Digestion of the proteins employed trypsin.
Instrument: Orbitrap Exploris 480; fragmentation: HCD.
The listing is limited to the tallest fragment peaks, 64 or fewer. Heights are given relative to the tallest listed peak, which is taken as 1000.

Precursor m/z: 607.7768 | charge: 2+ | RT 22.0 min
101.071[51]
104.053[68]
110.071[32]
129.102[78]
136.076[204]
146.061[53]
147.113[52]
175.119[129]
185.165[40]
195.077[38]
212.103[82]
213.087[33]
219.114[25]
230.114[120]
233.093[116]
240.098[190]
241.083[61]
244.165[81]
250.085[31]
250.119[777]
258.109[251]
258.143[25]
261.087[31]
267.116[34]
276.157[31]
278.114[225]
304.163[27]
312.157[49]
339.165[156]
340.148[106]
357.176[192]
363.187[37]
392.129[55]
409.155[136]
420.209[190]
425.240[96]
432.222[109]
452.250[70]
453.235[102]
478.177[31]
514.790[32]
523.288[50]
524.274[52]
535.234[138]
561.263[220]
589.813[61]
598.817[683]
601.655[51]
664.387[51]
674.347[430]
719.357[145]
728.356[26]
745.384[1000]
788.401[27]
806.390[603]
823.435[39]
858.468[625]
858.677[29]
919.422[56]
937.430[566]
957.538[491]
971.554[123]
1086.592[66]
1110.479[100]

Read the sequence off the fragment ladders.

For precursor m/z 607.7768 and charge 2+: neutral mass 1213.539 Da.

The y series is read from the C-terminus and starts from water plus a proton (19.018):
y1 147.113: +128.095 = K
y2 276.157: +129.044 = E
y3 363.187: +87.030 = S
y4 420.209: +57.022 = G
y5 535.234: +115.025 = D
y7 719.357: +184.123 = a gap consistent with A + L/I
y8 806.390: +87.033 = S
y9 937.430: +131.040 = M
What remains between the final y ion and the whole peptide (MH+)? 277.12 = a gap consistent with N + Y

In the b series, reading runs from the N-terminus and begins at a proton (1.007):
b2 278.114: +277.107 = a gap consistent with N + Y
b3 409.155: +131.041 = M

That gives <gap 277.107>MS<gap 184.123>DGSEK; these steps do not settle the rest.

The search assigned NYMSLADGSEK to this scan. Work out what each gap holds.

- NY: calculated 277.106, observed 277.107
- LA: calculated 184.121, observed 184.123
Calculated mass 1213.529 Da; observed 1213.539 Da.

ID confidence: strong
Matched peaks: 104.053 = imm(M) | 129.102 = y1-H2O | 136.076 = imm(Y) | 147.113 = y1 | 250.119 = a2 | 258.143 = y2-H2O | 261.087 = b2-NH3 | 276.157 = y2 | 278.114 = b2 | 363.187 = y3 | 392.129 = b3-NH3 | 409.155 = b3 | 420.209 = y4 | 478.177 = b4-H2O | 535.234 = y5 | 719.357 = y7 | 806.390 = y8 | 919.422 = y9-H2O | 937.430 = y9
Looks chimeric with: QEVIALEQER (2+, m/z 607.82): 175.119 = y1 | 258.109 = b2 | 304.163 = y2 | 357.176 = b3 | 432.222 = y3 | 561.263 = y4 | 674.347 = y5 | 745.384 = y6 | 858.468 = y7 | 957.538 = y8